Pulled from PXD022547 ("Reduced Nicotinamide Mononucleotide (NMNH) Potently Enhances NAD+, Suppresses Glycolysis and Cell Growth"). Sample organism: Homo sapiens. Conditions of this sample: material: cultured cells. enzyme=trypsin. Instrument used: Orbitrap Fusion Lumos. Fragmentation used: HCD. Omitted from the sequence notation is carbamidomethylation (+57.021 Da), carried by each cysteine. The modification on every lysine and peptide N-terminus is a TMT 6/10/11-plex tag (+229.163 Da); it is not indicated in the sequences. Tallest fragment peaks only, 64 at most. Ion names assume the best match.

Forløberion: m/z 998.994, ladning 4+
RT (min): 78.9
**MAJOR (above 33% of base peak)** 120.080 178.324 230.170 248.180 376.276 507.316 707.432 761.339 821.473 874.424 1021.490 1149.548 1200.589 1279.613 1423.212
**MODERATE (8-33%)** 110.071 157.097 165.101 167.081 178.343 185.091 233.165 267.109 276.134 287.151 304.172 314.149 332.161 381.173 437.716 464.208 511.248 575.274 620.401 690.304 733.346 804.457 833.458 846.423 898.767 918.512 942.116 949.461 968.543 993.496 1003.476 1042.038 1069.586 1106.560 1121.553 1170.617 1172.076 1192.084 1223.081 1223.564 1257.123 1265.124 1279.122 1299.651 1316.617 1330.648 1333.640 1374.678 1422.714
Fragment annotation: 376.276 y1; 507.316 y2; 620.401 y3; 707.432 y4; 821.473 y5; 968.543 y6; 1069.586 y7; 1279.122 b20(2+); 898.767 b21(3+); 804.457 y5-NH3; 846.423 b12-H2O(2+); 314.149 int. PSF-H2O; 332.161 int. PSF; 110.071 H immonium; 120.080 F immonium; 230.170 tag ion
Proposed peptide: FRCPEALFQPSFLGMESCGIHETTFNSIMK (0.90)
Chemical formula: C172[13C]8H276N42[15N]2O50S4
Matched intensity: 32%
Cleavages seen: 9 of 29
Order not shown by the fragments: F1-I20, E22-T23